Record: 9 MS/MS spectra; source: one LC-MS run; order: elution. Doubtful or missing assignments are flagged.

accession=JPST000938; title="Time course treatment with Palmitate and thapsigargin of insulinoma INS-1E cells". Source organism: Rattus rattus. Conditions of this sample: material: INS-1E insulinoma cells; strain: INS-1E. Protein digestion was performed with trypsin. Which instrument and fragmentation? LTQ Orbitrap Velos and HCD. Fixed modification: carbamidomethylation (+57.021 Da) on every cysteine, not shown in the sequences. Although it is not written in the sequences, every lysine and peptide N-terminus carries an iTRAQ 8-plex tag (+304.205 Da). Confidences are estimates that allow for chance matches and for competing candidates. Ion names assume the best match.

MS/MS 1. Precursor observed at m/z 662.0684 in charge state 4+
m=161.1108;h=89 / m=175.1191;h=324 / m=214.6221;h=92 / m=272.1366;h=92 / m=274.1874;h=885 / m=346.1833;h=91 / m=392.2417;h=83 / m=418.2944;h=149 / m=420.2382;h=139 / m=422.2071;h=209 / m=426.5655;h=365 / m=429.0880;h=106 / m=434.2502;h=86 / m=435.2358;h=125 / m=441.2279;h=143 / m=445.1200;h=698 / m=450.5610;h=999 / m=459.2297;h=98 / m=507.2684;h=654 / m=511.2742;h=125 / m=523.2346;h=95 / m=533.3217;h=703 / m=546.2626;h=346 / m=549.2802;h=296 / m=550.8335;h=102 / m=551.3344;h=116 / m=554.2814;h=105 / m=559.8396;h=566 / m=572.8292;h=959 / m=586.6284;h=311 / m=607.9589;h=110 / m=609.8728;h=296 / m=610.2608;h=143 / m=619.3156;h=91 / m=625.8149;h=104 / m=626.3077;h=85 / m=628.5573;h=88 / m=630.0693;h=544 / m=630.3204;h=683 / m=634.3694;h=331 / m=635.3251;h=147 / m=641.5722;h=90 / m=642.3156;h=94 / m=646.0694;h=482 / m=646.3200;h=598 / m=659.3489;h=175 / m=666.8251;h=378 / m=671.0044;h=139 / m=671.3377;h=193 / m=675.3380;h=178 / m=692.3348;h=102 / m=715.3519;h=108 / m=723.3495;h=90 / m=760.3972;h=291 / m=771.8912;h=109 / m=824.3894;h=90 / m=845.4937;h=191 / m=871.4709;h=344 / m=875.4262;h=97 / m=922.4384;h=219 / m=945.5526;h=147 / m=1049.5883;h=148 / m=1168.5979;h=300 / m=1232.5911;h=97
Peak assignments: y1 at 175.1191, y4 at 523.2346, y5 at 610.2608, y6 at 723.3495, y7 at 824.3894, b1 at 392.2417, b2 at 507.2684, b3 at 635.3251, b6 at 922.4384, b9²⁺ at 675.3380, b9³⁺ at 450.5610, b13³⁺ at 607.9589, y2-NH3 at 272.1366, y4-CH4SO at 459.2297, y5-CH4SO at 546.2626, y6-CH4SO at 659.3489, y7-CH4SO at 760.3972, y8-CH4SO at 875.4262, y11-CH4SO at 1232.5911, b9-NH3²⁺ at 666.8251, b10-NH3²⁺ at 715.3519, b11-NH3²⁺ at 771.8912, prec-CH4SO⁴⁺ at 646.0694, prec-CH4SO⁴⁺+i at 646.3200
Proposed sequence: SDQATDRRDPLM[Oxidation]DTLSSM[Oxidation]NR - good, 95%
Calculated mass: 2644.2488 Da | Cleavages seen: 10 of 19

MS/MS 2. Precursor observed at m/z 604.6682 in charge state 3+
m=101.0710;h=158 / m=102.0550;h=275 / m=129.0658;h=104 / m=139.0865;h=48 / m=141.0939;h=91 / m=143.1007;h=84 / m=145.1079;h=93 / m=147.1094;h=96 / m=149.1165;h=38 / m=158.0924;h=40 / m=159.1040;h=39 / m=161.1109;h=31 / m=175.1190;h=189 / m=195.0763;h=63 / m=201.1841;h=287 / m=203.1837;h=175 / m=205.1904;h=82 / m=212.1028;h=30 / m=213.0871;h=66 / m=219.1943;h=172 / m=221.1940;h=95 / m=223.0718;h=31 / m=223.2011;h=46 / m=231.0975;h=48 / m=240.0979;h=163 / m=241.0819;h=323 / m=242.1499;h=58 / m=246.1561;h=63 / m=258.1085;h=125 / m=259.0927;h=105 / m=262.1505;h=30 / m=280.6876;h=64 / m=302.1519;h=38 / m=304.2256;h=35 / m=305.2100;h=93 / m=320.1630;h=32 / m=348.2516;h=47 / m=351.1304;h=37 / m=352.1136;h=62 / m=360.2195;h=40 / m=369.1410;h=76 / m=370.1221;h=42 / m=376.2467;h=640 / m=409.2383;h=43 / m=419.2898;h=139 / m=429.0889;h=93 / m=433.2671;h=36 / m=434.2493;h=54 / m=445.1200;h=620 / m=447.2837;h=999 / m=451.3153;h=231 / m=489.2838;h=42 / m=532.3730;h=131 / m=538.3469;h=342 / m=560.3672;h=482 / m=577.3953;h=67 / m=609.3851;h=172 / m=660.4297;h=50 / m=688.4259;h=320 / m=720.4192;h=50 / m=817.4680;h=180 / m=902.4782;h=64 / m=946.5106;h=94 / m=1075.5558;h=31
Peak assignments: y1 at 451.3153, y2 at 538.3469, y3 at 609.3851, b1 at 376.2467, b2 at 447.2837, b3 at 560.3672, b4 at 688.4259, b5 at 817.4680, b6 at 946.5106, b7 at 1075.5558, y4-NH3 at 720.4192, y4-H2O²⁺ at 360.2195, a1 at 348.2516, a2 at 419.2898, a3 at 532.3730, a4 at 660.4297, int. EE-CO at 231.0975, int. QE-H2O at 240.0979, int. EE-H2O at 241.0819, int. LQ at 242.1499, int. QE at 258.1085, int. EE at 259.0927, Q immonium at 101.0710, E immonium at 102.0550, intact tag at 305.2100
Proposed sequence: AALQEEEQASK - firm, 99%
Calculated mass: 1810.9886 Da | Cleavages seen: 10 of 10

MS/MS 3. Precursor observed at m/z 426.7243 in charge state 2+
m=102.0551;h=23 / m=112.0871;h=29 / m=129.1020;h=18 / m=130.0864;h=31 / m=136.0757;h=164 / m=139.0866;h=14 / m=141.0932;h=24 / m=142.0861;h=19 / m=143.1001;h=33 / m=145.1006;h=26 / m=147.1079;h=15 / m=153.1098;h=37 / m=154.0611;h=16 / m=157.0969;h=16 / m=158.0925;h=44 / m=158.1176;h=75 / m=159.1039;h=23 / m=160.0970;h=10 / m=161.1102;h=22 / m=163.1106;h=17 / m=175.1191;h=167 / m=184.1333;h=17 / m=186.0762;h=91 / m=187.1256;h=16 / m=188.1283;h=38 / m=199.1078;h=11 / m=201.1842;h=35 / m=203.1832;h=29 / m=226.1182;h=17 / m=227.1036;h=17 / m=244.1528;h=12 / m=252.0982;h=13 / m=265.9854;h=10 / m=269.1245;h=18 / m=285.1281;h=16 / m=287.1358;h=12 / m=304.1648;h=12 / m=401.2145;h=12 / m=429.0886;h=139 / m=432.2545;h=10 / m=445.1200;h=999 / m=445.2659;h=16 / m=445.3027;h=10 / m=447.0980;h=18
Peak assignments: no ion series assigned
Proposed sequence: no peptide assigned

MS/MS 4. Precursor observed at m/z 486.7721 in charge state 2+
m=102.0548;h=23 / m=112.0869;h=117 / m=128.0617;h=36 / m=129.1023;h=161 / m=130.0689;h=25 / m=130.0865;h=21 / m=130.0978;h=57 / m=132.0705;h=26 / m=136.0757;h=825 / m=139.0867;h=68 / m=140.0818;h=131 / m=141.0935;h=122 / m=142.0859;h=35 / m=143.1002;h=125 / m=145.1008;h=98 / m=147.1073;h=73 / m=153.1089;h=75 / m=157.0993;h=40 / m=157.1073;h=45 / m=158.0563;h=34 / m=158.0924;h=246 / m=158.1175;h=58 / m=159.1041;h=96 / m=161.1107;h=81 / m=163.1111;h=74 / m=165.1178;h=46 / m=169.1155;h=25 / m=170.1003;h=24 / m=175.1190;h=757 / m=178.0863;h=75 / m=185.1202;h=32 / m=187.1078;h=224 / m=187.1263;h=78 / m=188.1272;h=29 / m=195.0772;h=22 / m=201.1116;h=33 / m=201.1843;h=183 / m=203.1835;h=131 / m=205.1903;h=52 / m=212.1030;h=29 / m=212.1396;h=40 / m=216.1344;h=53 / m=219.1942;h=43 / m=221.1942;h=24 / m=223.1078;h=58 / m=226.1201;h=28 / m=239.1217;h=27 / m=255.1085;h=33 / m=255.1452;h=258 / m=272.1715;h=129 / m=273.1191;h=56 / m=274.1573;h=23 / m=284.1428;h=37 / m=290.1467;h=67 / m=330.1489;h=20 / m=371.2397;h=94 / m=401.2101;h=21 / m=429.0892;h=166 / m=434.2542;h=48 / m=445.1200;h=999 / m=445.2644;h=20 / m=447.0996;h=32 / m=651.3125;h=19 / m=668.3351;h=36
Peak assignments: no ion series assigned
Proposed sequence: unassigned

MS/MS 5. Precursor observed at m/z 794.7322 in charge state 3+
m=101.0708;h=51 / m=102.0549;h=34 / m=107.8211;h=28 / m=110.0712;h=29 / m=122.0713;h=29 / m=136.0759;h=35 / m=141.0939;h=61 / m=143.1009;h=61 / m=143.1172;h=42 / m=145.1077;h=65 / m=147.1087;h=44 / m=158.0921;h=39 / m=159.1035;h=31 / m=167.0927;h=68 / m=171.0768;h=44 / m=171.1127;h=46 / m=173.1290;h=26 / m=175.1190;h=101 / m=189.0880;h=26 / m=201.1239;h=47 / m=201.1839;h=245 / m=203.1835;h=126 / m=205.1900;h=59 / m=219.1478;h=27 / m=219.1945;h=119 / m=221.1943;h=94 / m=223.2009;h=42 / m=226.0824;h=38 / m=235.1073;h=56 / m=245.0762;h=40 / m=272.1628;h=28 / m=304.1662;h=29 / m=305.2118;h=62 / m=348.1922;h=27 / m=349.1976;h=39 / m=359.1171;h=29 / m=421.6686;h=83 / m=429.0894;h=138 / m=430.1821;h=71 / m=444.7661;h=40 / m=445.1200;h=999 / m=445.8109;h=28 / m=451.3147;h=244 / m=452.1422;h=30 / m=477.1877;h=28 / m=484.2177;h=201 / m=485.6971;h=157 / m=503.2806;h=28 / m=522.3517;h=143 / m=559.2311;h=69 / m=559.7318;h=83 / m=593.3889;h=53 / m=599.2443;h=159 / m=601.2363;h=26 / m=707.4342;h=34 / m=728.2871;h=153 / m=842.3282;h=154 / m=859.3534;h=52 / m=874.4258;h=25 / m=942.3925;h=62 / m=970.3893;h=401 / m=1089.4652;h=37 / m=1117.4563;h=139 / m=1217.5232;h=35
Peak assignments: no ion series assigned
Proposed sequence: unknown

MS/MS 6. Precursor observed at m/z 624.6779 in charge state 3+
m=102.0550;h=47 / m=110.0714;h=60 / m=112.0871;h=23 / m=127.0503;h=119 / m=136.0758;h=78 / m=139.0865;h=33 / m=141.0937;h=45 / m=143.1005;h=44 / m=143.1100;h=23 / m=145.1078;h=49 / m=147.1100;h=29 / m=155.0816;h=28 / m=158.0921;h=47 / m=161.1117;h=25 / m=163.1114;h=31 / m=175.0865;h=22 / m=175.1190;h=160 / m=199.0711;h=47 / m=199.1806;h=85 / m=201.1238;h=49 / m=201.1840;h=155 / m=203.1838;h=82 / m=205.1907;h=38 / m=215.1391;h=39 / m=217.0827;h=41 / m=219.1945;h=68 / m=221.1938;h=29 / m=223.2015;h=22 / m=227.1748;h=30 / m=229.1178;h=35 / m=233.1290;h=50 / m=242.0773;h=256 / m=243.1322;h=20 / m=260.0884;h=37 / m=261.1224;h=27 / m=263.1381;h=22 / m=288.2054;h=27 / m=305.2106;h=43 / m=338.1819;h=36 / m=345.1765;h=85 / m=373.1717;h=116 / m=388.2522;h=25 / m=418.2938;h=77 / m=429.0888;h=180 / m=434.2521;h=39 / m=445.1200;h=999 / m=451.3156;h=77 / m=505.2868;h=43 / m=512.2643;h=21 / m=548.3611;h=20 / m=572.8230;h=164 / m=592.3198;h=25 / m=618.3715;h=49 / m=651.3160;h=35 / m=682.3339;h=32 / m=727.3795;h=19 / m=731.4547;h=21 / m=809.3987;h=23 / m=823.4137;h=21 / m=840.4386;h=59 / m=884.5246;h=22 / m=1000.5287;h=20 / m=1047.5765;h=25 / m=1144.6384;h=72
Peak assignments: no ion series assigned
Proposed sequence: not identified

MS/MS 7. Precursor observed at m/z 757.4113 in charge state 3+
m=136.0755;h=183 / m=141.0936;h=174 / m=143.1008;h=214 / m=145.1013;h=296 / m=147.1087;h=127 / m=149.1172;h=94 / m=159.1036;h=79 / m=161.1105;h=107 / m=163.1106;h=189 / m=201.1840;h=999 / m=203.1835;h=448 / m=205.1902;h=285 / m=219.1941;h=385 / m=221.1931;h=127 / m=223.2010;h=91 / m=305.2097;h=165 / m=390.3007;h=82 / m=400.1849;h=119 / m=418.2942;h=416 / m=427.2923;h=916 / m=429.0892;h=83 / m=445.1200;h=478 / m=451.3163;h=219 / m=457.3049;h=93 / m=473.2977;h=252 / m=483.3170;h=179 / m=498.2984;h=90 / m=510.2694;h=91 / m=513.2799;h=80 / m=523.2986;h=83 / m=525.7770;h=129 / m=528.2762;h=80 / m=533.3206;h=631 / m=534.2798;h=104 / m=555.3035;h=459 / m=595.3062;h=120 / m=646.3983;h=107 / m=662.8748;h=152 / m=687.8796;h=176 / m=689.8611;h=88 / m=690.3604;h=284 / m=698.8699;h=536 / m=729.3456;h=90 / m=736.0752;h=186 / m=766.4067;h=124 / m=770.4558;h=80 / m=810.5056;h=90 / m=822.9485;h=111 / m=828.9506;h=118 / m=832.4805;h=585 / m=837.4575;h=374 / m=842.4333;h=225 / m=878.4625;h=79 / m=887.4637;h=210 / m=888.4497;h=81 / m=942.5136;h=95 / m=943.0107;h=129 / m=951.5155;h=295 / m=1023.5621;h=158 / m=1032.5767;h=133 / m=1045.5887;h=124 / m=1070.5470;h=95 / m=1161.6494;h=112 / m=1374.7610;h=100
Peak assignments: no ion series assigned
Proposed sequence: unknown

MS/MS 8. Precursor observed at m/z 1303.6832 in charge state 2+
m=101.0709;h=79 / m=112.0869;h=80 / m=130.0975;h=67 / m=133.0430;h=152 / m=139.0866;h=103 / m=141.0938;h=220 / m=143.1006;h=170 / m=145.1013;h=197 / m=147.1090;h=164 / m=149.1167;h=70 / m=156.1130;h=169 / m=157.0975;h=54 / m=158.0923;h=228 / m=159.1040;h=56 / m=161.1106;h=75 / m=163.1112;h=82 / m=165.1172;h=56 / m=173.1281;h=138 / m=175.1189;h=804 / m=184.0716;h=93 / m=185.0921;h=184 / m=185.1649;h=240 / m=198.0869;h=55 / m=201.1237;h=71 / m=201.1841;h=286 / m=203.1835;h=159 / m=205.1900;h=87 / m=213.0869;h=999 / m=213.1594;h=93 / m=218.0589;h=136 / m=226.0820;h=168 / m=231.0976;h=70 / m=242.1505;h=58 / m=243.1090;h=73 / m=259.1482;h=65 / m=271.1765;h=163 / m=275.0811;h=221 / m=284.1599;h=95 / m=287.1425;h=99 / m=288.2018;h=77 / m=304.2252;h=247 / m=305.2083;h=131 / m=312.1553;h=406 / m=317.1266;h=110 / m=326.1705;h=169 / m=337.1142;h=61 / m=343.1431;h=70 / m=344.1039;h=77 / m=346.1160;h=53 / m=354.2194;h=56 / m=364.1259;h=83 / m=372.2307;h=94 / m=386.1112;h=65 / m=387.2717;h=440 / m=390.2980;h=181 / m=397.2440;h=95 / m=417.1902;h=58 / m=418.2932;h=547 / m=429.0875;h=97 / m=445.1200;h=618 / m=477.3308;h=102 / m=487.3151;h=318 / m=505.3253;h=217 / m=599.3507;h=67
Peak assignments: no ion series assigned
Proposed sequence: not identified

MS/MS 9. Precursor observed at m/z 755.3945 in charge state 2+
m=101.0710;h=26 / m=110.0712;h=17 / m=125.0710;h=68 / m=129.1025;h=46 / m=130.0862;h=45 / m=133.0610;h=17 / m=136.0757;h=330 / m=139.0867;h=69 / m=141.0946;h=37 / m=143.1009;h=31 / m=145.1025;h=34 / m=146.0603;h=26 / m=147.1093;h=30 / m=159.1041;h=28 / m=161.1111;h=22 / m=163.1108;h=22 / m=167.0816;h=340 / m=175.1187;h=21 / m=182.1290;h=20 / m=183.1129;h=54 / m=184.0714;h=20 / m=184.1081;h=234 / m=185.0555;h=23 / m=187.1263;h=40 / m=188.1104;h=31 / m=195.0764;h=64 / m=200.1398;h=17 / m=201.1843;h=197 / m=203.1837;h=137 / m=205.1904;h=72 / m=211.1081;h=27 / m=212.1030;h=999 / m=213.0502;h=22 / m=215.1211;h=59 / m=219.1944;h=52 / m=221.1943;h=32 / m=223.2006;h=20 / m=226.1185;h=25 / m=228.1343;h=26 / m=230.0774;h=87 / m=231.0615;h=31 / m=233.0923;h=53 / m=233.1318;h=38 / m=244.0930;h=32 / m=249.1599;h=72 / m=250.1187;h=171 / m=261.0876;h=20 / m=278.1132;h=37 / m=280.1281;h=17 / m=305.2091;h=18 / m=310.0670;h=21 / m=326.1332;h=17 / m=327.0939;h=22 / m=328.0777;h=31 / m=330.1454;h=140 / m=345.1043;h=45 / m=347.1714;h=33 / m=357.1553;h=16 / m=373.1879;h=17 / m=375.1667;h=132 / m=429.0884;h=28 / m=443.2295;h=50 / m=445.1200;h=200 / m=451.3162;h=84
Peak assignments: no ion series assigned
Proposed sequence: no reliable match